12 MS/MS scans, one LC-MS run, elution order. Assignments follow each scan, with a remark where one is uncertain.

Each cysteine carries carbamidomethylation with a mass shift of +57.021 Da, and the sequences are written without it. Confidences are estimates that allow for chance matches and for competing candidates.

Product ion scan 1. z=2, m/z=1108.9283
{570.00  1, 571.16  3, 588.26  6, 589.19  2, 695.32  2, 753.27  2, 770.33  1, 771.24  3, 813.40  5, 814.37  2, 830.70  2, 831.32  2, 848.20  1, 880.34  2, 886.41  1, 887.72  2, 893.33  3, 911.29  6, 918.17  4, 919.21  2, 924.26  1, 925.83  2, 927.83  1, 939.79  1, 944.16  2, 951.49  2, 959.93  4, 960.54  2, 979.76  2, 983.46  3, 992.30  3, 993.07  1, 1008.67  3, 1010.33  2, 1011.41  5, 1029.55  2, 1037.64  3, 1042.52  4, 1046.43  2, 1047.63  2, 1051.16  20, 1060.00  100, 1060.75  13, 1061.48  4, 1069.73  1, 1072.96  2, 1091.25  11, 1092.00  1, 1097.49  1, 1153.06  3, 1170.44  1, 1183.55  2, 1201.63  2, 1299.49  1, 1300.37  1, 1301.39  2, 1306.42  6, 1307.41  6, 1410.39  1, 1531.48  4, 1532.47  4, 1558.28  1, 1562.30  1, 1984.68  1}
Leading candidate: AEEEGGSEEEGSDRS(ph)PQESK, 95%
Calculated monoisotopic mass: 2215.8390 Da; Bonds covered: 3 of 19; Observed mass: 2215.842 Da
Matched peaks:
parent-H3PO4 2+: 1060.00
y5: 588.26
b13 iso1: 1307.41
b13: 1306.42
y7: 911.29
y7-H3PO4: 813.40
b15-H3PO4 iso1: 1532.47
b15-H3PO4: 1531.48
y18-H3PO4 2+: 959.93
b9: 918.17
y5-NH3: 571.16
y7-H2O: 893.33
b8-H2O: 771.24
y16-H3PO4 2+: 830.70
y11-H3PO4: 1201.63
y7-H3PO4 iso1: 814.37
y5 iso1: 589.19
b9 iso1: 919.21

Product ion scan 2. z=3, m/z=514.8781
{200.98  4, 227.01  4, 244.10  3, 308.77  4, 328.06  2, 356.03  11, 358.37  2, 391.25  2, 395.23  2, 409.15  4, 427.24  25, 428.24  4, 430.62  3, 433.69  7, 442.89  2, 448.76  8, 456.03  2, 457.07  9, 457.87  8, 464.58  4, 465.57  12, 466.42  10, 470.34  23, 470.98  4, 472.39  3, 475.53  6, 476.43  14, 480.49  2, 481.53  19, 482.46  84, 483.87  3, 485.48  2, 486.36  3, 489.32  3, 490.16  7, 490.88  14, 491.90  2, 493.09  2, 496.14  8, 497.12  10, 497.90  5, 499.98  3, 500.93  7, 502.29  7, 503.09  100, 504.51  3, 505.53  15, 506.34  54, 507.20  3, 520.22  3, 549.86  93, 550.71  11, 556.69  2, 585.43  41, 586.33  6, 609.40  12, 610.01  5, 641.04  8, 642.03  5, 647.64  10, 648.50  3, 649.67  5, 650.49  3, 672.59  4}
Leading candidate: EDEAST(ph)DVDEKPK, 60% or EDEAS(ph)TDVDEKPK, 40%
Observed mass: 1541.612 Da
Matched peaks under the best match:
y9 2+: 549.86
parent-H3PO4 3+: 482.46
y8 2+: 506.34
y10 2+: 585.43
b4-H2O: 427.24
b3-H2O: 356.03
b4-H2O iso1: 428.24
y2: 244.10

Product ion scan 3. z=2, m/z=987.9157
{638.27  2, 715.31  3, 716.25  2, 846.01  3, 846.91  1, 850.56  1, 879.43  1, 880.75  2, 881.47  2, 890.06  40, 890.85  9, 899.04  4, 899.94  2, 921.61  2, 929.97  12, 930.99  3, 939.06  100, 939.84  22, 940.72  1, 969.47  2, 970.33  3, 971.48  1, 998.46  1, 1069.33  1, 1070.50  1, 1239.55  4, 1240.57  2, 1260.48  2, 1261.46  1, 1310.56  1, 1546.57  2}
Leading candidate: GEATAERPGEAAVAS(ph)S(ph)PSK, 60% or GEATAERPGEAAVASS(ph)PS(ph)K, 20% or GEATAERPGEAAVAS(ph)SPS(ph)K, 5%
Observed mass: 1973.817 Da
Matched peaks under the best match:
parent-H3PO4 2+: 939.06
b13: 1239.55
b7: 715.31
y17-H3PO4 2+: 846.01
a10: 970.33
y6-H3PO4: 638.27
b13 iso1: 1240.57
b16-H3PO4: 1546.57
b7 iso1: 716.25
b14: 1310.56
b10: 998.46
y9-H3PO4: 879.43

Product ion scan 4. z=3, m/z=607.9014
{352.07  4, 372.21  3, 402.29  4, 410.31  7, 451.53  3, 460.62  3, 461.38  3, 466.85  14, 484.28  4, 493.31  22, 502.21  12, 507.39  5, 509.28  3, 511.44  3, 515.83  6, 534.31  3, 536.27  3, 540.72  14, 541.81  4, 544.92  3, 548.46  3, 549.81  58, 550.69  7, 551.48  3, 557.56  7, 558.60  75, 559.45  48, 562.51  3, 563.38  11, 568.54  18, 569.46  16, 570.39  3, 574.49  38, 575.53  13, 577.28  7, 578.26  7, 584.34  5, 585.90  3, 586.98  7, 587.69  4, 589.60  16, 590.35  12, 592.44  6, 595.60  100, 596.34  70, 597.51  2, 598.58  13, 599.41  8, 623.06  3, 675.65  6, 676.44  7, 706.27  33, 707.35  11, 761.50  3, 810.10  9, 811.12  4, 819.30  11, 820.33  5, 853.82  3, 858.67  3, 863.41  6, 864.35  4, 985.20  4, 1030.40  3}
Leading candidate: ESS(ph)DSTNTTIEDEDAK, 35% or ES(ph)SDSTNTTIEDEDAK, 30% or ESSDS(ph)TNTTIEDEDAK, 20%
Observed mass: 1820.682 Da
Matched peaks under the best match:
b10 2+: 558.60
b10-H2O 2+: 549.81
b11-H3PO4 2+: 574.49
y6: 706.27
b9-H2O 2+: 493.31
y10 2+: 568.54
b9 2+ or y9-H2O 2+: 502.21
y7: 819.30
y6 iso1: 707.35
y5: 577.28
y7 iso1: 820.33
y9 2+: 511.44

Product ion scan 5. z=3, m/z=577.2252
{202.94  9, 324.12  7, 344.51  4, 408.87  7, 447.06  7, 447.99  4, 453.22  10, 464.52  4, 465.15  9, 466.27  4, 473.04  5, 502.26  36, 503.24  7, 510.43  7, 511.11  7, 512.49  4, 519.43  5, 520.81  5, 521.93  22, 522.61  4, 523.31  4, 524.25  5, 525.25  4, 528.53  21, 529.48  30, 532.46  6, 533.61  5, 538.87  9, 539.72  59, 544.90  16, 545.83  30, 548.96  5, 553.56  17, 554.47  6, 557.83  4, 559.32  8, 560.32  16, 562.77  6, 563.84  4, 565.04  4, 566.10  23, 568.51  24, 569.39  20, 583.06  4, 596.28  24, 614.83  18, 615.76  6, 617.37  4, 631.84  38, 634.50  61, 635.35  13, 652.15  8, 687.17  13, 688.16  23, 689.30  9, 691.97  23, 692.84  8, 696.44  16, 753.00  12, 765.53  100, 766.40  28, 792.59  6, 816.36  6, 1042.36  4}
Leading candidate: TAS(ph)DSDEQQWPEEK, 40% or T(ph)ASDSDEQQWPEEK, 35% or TASDS(ph)DEQQWPEEK, 20%
Observed mass: 1728.654 Da
Matched peaks under the best match:
y4: 502.26
b10-H3PO4 2+: 566.10
y5 or b7-H3PO4: 688.16
b9 2+: 521.93
b10 2+: 614.83
parent-H3PO4 3+: 544.90
b6-H3PO4: 559.32
y4 iso1: 503.24
b9: 1042.36

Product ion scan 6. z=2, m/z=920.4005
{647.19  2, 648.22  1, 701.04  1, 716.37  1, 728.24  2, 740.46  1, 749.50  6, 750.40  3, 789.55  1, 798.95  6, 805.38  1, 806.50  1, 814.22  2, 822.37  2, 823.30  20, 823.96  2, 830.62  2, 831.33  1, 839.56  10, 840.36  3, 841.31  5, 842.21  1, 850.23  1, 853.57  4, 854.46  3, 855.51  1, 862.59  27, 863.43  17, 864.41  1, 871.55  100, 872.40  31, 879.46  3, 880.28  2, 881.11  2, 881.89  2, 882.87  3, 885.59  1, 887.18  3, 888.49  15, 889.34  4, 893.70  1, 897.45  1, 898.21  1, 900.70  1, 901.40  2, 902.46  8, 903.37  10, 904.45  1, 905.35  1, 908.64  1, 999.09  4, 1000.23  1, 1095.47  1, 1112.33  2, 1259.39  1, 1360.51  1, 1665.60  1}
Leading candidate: NEVHTM(ox)LGQS(ph)TEEIR, 95%
Calculated monoisotopic mass: 1838.7870 Da; Bonds covered: 5 of 14; Observed mass: 1838.786 Da
Matched peaks:
parent-H3PO4 2+: 871.55
b7-H2O: 823.30
y12 2+: 749.50
y13 2+: 798.95
b7: 841.31
y8-H3PO4: 901.40
b8-NH3: 881.11
y6: 814.22
y9: 1112.33
b6: 728.24
b7 iso1: 842.21

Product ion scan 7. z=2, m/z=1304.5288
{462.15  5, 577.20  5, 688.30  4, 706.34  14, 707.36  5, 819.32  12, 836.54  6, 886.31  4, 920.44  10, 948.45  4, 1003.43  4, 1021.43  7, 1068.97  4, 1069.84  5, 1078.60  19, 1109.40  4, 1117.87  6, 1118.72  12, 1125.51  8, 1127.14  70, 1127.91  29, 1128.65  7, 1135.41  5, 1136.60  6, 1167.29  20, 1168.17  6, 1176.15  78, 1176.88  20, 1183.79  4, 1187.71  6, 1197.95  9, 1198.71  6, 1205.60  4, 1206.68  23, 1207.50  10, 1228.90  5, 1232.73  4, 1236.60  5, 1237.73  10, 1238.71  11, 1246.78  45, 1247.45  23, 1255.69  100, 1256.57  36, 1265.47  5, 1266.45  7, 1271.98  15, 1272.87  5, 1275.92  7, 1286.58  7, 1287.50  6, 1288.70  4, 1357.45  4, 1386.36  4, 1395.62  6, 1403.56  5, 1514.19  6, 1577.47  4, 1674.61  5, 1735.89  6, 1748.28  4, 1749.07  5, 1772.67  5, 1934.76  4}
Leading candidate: GSLPPAALES(ph)SDS(ph)TNTTIEDEDAK, 55% or GSLPPAALESS(ph)DS(ph)TNTTIEDEDAK, 25% or GSLPPAALES(ph)SDST(ph)NTTIEDEDAK, 10%
Observed mass: 2607.043 Da
Matched peaks under the best match:
parent-H3PO4 2+: 1255.69
y21 2+: 1176.15
y21-H3PO4 2+: 1127.14
y21-H2O 2+: 1167.29
y20-H3PO4 2+: 1078.60
y6: 706.34
y7: 819.32
y20-H2O 2+ or y10-NH3: 1118.72
y8: 920.44
y9: 1021.43
b9: 836.54
y12: 1403.56
y5: 577.20
y15-H3PO4: 1674.61
y4: 462.15
y10: 1135.41
y11: 1236.60
y22 2+: 1232.73
y6-H2O: 688.30
b12: 1205.60
y22-H3PO4 2+: 1183.79

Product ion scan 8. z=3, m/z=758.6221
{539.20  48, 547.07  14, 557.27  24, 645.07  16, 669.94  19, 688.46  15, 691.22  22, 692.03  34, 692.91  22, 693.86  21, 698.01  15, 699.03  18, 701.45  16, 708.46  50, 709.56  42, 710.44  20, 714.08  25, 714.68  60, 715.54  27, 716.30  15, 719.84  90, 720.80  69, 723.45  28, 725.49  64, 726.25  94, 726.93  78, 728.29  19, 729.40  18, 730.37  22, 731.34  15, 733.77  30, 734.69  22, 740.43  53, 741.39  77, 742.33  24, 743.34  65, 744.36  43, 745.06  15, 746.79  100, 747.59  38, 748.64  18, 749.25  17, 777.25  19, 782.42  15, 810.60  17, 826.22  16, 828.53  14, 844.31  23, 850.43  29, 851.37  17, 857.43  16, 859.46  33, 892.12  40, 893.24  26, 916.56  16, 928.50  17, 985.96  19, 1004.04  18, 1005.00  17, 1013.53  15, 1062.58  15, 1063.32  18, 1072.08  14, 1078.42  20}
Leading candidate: DNLTLWTS(ph)DQQDDDGGEGNN, 80% or DNLTLWT(ph)SDQQDDDGGEGNN, 5%
Observed mass: 2272.844 Da
Matched peaks under the best match:
parent-H3PO4 3+: 726.25
b6: 743.34
b12-H2O 2+: 740.43
y9: 892.12
b11 2+: 692.03
y9 iso1: 893.24
b5: 557.27
b7: 844.31
b17 2+: 985.96
y8: 777.25
b12 2+: 749.25
y6: 547.07

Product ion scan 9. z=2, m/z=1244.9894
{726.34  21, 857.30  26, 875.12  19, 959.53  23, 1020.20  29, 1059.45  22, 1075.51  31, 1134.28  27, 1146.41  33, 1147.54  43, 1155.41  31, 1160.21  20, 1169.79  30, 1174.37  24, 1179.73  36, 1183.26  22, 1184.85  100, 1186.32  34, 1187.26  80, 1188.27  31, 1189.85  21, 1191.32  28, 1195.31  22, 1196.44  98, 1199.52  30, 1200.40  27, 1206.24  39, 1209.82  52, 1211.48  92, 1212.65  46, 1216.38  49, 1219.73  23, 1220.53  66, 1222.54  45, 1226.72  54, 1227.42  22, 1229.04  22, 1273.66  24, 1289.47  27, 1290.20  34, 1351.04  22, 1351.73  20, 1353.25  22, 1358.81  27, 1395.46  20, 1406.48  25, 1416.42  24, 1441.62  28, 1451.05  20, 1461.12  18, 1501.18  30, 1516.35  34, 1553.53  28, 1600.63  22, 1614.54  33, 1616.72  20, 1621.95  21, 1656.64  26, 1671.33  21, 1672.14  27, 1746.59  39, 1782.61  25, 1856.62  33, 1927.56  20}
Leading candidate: DNLTLWTSDT(ph)QGDEAEAGEGGEN, 50% or DNLTLWTS(ph)DTQGDEAEAGEGGEN, 25% or DNLTLWT(ph)SDTQGDEAEAGEGGEN, 10%
Observed mass: 2487.964 Da
Matched peaks under the best match:
parent-H3PO4 2+: 1196.44
y17: 1746.59
b16: 1856.62
a10: 1199.52
y12: 1134.28
b14: 1656.64
y11-H2O: 1059.45
b10: 1227.42
b6-NH3: 726.34
b12-NH3: 1395.46
b17: 1927.56

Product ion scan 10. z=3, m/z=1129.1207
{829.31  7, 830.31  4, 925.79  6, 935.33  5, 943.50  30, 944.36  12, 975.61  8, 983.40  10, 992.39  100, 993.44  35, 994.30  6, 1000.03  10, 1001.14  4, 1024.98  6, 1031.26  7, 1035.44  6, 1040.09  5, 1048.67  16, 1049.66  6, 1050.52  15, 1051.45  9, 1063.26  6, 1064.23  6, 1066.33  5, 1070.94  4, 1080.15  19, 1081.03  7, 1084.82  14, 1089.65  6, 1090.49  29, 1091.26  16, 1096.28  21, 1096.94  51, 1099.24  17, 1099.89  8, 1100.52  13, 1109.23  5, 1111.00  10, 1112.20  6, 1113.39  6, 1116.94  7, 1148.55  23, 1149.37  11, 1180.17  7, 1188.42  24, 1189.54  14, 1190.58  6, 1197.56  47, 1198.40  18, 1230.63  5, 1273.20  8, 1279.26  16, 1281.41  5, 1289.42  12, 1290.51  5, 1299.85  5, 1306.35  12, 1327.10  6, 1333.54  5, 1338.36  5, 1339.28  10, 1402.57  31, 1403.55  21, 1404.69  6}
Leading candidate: HFTEQWYPVTLPTGSGGSGGMGSGGGGGS(ph)GGGS(ph)GGK, 30% or HFTEQWYPVTLPTGSGGSGGMGS(ph)GGGGGSGGGS(ph)GGK, 10% or HFTEQWYPVTLPTGSGGSGGMGS(ph)GGGGGS(ph)GGGSGGK, 10% or HFTEQWYPVTLPTGS(ph)GGSGGMGSGGGGGSGGGS(ph)GGK, 5%
Observed mass: 3384.340 Da
Matched peaks under the best match:
b7 or y25 2+: 992.39
parent-H3PO4 3+: 1096.94
y29 2+: 1197.56
b11: 1402.57
y25-H3PO4 2+ or y24 2+: 943.50
y27-H2O 2+: 1090.49
b9: 1188.42
y29-H3PO4 2+ or y28 2+: 1148.55
b11 iso1: 1403.55
y27 2+: 1099.24
y30 2+: 1279.26
y26 2+: 1048.67
y27-H3PO4 2+: 1050.52
b9 iso1: 1189.54
b10: 1289.42
y25-H2O 2+: 983.40
y26-H3PO4 2+: 1000.03
b10 iso1: 1290.51

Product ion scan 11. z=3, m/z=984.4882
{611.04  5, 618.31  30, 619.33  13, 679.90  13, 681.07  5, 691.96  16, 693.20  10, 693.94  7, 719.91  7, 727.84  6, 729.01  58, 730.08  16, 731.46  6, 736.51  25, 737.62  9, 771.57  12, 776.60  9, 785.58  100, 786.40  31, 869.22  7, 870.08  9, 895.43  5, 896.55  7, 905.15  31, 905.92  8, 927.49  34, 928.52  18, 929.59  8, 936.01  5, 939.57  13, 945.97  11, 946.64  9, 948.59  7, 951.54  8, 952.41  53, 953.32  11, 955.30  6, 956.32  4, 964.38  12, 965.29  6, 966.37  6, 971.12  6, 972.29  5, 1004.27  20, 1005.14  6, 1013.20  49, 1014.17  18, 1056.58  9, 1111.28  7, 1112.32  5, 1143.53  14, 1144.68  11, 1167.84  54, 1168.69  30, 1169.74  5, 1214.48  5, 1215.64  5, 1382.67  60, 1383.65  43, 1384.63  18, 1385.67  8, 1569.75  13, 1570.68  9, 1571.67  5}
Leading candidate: RRGSGS(ph)VDETLFALPAASEPVIPSSAEK, 35% or RRGS(ph)GSVDETLFALPAASEPVIPSSAEK, 35% or RRGSGSVDET(ph)LFALPAASEPVIPSSAEK, 30%
Observed mass: 2950.443 Da
Matched peaks under the best match:
b14 2+: 785.58
y14: 1382.67
b13 2+: 729.01
b22 2+: 1167.84
b19 2+: 1013.20
y14 iso1: 1383.65
y9: 927.49
b17 2+: 905.15
y6: 618.31
b14-H3PO4 2+: 736.51
y9 iso1: 928.52
y14 2+: 691.96
y11: 1143.53
b18-H2O 2+: 939.57
y6 iso1: 619.33
b13-H3PO4 2+: 679.90
b14: 1569.75
y19 2+ or b19-H3PO4 2+: 964.38
y11 iso1: 1144.68
y10: 1056.58
b14 iso1: 1570.68
b14-H2O 2+: 776.60
b21 2+: 1111.28
b18 2+: 948.59
y7: 731.46
b8: 895.43
y12: 1214.48

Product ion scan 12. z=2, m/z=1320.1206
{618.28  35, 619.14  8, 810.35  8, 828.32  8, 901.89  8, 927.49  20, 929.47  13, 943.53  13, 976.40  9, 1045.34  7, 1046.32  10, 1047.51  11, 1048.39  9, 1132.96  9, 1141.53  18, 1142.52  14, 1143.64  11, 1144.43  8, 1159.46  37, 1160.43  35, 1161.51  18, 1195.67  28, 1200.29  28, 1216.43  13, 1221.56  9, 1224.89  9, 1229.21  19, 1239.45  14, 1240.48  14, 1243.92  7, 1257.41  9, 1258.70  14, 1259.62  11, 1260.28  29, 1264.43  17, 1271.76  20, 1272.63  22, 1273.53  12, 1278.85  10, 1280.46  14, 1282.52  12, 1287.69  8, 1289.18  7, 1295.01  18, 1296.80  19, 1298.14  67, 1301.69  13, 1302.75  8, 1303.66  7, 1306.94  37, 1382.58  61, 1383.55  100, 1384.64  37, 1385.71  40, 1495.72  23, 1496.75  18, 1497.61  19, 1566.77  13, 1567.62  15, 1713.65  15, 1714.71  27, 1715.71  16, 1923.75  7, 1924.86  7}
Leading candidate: GSGS(ph)VDETLFALPAASEPVIPSSAEK, 45% or GS(ph)GSVDETLFALPAASEPVIPSSAEK, 30% or GSGSVDET(ph)LFALPAASEPVIPSSAEK, 10%
Observed mass: 2638.227 Da
Matched peaks under the best match:
y14: 1382.58
b12-H3PO4: 1159.46
y6: 618.28
y15: 1495.72
y9: 927.49
y16 iso1: 1567.62
y17: 1713.65
b12-H2O: 1239.45
b12-H2O iso1: 1240.48
y16: 1566.77
b11-H3PO4: 1046.32
b12: 1257.41
b9-H3PO4: 828.32
y6 iso1: 619.14
a10: 1045.34
b20-H3PO4 iso1: 1924.86
b20-H3PO4: 1923.75

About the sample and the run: The origin of the sample is Mus musculus. Sample conditions: material: hippocampus; time: 9 months of age; extract: TiO2-enriched phosphopeptides. Enzyme used for proteolysis: trypsin. The instrument in this experiment was LTQ Orbitrap Elite; ions were fragmented by CID. Fragment m/z values are accurate only to about 0.5.